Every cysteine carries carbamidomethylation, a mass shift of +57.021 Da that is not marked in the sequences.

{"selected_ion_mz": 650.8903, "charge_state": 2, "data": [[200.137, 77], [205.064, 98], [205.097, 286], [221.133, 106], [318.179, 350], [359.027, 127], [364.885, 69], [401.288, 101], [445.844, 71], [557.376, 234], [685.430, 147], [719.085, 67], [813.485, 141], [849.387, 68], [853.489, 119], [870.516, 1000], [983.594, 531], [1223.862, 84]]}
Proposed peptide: GFILGQQGVILR
Probability: 99%
Chemical formula: C60H101N17O15 | Error: -0.2 ppm | Matched intensity: 79% | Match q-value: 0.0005 | From protein: Photosystem II assembly lipoprotein Ycf48 (ycf48, Q8RSW4) | Position in protein: 321-332 | Residues whose order the peaks leave open: G1-F2, G8-V9, I10-R12
Peak assignments:
205.10  b2
318.18  b3
401.29  y3
557.38  y5
685.43  y6
813.49  y7
853.49  y8-NH3
870.52  y8
983.59  y9

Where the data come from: The study's record names Synechococcus sp. and Picosynechococcus sp. PCC 7002. Sample conditions: strain: PCC 7002; material: cells; medium: A+ medium, 37 °C, continuous light; treatment: biotin-phenol 2.5 mM 30 min then H2O2 10 mM 1 min (APEX2 labelling); extract: streptavidin enrichment of biotinylated proteins, on-bead trypsin digest. The sample was digested using trypsin. The experiment used Q Exactive HF-X as its mass spectrometer. These are deconvoluted peaks, so an ion of higher charge, the precursor included, can appear at its 1+ m/z.